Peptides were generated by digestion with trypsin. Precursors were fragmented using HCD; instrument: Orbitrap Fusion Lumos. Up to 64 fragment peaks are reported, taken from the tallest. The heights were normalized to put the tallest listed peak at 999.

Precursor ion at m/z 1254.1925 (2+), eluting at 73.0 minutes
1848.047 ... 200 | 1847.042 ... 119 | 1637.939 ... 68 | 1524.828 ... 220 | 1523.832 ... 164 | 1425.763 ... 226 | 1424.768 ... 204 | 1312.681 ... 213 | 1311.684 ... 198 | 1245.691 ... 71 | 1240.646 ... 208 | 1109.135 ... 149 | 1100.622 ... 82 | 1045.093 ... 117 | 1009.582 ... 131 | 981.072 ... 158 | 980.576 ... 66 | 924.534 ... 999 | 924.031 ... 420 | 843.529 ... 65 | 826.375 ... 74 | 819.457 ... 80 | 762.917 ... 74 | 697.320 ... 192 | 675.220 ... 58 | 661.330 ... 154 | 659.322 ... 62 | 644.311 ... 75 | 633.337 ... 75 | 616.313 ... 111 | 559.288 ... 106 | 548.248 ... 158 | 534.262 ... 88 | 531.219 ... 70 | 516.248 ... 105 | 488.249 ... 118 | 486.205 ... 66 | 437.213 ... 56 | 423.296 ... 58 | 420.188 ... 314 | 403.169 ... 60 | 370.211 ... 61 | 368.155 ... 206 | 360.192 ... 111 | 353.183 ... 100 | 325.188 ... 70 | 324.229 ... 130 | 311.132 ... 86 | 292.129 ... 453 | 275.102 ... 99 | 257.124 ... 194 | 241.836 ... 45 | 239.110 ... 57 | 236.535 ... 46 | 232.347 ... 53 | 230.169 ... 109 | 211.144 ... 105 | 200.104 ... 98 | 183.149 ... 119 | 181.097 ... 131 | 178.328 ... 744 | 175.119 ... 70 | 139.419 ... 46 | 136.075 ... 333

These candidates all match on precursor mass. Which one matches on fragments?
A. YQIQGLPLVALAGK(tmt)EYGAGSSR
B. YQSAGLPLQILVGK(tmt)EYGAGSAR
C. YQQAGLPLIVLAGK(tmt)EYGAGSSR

C; YQQAGLPLIVLAGK(tmt)EYGAGSSR. Counting the matched b and y ions gives 8 for A, 2 for B and 15 for C.

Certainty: confident, 99%
Fragment assignments:
175.119,y1
534.262,y6
697.320,y7
826.375,y8
1240.646,y10
1311.684,y11
1424.768,y12
1523.832,y13
1847.042,y16
924.031,y16++
980.576,y17++
292.129,b2
420.188,b3
548.248,b5
661.330,b6
516.248,y6-H2O
275.102,b2-NH3
531.219,b5-NH3
633.337,a6
1245.691,parent-NH3++
257.124,int. QAG
324.229,int. LPL
423.296,int. PLIV
136.075,imm(Y)
230.169,intact tag
1312.681,y11 M+1
1425.763,y12 M+1
1524.828,y13 M+1
1848.047,y16 M+1